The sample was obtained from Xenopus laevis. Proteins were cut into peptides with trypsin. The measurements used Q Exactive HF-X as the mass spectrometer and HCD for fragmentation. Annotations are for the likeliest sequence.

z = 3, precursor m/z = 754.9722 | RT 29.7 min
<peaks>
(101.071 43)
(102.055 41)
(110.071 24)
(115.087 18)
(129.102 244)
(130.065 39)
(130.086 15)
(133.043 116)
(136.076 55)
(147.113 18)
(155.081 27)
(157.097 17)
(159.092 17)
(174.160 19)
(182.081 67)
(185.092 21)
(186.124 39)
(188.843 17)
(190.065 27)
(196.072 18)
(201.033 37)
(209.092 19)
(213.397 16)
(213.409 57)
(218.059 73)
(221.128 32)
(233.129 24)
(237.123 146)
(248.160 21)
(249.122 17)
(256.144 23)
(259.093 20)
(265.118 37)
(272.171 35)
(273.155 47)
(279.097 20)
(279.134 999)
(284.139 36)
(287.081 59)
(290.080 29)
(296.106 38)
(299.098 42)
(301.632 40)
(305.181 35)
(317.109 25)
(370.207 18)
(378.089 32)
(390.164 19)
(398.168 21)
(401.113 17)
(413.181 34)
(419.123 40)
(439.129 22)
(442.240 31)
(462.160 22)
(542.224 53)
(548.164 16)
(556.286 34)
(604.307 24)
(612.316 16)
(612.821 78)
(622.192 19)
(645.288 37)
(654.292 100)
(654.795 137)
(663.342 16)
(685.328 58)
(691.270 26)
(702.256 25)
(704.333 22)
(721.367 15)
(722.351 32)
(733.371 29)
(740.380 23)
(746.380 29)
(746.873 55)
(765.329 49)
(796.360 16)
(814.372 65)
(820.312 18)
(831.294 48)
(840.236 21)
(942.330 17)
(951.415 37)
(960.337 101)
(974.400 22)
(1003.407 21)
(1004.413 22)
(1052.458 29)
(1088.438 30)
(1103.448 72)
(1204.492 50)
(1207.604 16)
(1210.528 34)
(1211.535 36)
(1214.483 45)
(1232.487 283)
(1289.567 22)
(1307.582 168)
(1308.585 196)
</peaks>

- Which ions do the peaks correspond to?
  y1 147.113, y2 248.160, y3 305.181, y4 442.240, y6 765.329, y7 951.415, y8 1052.458, y10 1210.528, y11 1307.582, y11 2+ 654.292, y18 2+ 1103.448, b2 218.059, b3 378.089, y1-H2O 129.102, y1-NH3 130.086, y11-H2O 1289.567, y11-H2O 2+ 645.288, a2 190.065, imm(H) 110.071, imm(C(cam)) 133.043, imm(Y) 136.076, imm(W) 159.092, y11 2+ isotope 654.795, y10 isotope 1211.535, y11 isotope 1308.585

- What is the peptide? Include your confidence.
  #1 GC[Carbamidomethyl]C[Carbamidomethyl]YDNSVPGTTWC[Carbamidomethyl]YHGTK | 99%

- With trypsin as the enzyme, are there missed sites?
  Zero missed sites.

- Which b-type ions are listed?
  b2 and b3.